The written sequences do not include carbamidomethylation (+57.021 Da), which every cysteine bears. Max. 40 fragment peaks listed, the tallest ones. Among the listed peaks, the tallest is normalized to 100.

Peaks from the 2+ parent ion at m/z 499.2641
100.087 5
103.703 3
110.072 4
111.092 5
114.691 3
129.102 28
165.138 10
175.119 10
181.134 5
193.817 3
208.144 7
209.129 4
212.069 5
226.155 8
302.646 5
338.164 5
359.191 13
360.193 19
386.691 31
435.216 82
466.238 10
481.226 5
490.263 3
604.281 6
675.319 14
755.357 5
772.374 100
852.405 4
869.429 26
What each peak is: 175.119 [y(1) +R] | 604.281 [y(4) +HYE] | 302.646 [y(4)++] | 675.319 [y(5) +A] | 338.164 [y(5)++] | 772.374 [y(6) +P] | 386.691 [y(6)++] | 869.429 [y(7) +P] | 435.216 [y(7)++] | 226.155 [b(2) +KP] | 852.405 [y(7)-NH3] | 208.144 [b(2)-H2O] | 209.129 [b(2)-NH3] | 490.263 [prec-H2O++] | 110.072 [Imm-H]
Sequence: KPPAHYER
Posterior probability: 0.99
Modifications: none
Calculated monoisotopic mass: 996.5141 Da
Intensity explained: 72%
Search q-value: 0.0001

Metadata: For digestion, trypsin was used. The spectra come from Q Exactive, and fragmentation was by HCD.